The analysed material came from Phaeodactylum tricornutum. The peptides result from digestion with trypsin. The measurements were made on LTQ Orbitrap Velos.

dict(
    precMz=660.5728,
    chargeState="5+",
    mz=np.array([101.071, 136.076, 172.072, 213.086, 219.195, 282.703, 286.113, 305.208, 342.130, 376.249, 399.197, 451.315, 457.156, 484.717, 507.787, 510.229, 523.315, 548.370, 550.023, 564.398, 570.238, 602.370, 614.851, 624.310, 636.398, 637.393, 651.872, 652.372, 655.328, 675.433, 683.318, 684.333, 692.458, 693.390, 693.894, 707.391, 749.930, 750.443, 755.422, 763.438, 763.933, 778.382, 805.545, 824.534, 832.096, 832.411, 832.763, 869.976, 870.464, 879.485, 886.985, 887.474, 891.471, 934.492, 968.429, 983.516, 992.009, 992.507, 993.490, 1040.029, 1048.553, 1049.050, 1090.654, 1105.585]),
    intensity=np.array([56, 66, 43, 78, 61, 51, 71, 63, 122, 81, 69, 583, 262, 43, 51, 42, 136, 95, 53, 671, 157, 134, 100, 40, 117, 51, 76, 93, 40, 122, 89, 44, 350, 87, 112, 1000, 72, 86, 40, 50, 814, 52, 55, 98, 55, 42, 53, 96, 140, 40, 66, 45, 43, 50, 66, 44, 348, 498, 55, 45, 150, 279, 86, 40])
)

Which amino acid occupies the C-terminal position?
Residue: lysine (K).

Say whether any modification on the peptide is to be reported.
Yes. The peptide carries the following: an iTRAQ 8-plex tag on the N-terminus and an iTRAQ 8-plex tag on K25.

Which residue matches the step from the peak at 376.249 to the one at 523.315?
The step is 147.066; phenylalanine (F) has residue mass 147.068 and matches it.

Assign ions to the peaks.
b11++ = 707.391 | b12++ = 763.933 | y2 = 564.398 | y1 = 451.315 | b16++ isotope = 992.507 | y3 = 692.458 | b16++ = 992.009 | b17++ isotope = 1049.050 | int. PDED = 457.156 | int. PDEDL = 570.238 | b17++ = 1048.553 | b2 = 523.315 | y8++ = 602.370 | int. PDE = 342.130 | y3-NH3 = 675.433 | b3 = 636.398 | b9++ = 614.851 | b14++ = 869.976 | int. PDEDLI = 683.318 | y7 = 1090.654 | b1 = 376.249 | int. PD = 213.086 | int. GNN = 286.113 | int. IGNN = 399.197 | y13++ = 886.985 | immonium Q = 101.071 | y4 = 805.545 | b7++ = 507.787 | y2++ = 282.703 | b15++ = 934.492 | b17-NH3++ = 1040.029 | int. GN = 172.072 | b12-NH3++ = 755.422

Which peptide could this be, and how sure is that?
[iTRAQ8plex]-AFLPGSHLTGQLPDEDLIGNNLQLK[iTRAQ8plex]
Confidence: almost certain

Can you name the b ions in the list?
b1, b2, b3, b7, b9, b11, b12, b14, b15, b16 and b17.

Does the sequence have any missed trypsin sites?
Zero missed sites.